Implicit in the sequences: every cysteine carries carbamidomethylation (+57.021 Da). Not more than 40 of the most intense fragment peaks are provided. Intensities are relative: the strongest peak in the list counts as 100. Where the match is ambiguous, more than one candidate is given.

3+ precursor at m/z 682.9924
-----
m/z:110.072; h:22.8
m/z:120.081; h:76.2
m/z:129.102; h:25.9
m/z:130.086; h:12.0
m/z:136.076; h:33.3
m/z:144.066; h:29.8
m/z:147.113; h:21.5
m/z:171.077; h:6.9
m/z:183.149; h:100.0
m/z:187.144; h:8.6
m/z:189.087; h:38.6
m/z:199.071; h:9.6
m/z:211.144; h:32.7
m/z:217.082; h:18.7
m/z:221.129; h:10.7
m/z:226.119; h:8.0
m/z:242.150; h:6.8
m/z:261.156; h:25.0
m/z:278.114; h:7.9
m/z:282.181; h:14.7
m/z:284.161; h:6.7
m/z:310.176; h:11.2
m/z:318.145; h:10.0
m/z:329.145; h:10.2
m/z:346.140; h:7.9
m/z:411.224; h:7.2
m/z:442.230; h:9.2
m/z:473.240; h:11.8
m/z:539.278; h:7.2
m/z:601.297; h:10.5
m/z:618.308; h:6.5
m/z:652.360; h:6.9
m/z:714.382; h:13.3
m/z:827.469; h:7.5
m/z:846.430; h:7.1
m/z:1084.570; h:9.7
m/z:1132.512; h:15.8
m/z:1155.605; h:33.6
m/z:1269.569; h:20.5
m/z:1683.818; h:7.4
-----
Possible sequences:
#1 DTFTSLIHGNDDIDEINK [0.90]
PTMs: none
Error: +0.6 ppm
Matched intensity: 42%
Bonds covered: 7 of 17
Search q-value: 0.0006
Neutral mass: 2045.955 Da
Order not shown by the fragments: D1-T2, T4-I7, G9-I13, D14-I16
Peak identities:
y1	147.113
y2	261.156
y5	618.308
y10	1132.512
y11	1269.569
y15	1683.818
b2	217.082
y1-H2O	129.102
y1-NH3	130.086
b2-H2O	199.071
b3-H2O	346.140
a2	189.087
imm(H)	110.072
imm(F)	120.081

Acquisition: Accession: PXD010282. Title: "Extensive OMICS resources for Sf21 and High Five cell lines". The study covers Spodoptera frugiperda and Trichoplusia ni. Recorded for this sample: strain: Sf21; material: cells; extract: tryptic peptides, high pH reversed-phase prefractionated; method: MaxQuant Andromeda peak list, HCD FTMS. The protease used was trypsin. Charge deconvolution was applied to those fragments whose charge was readable.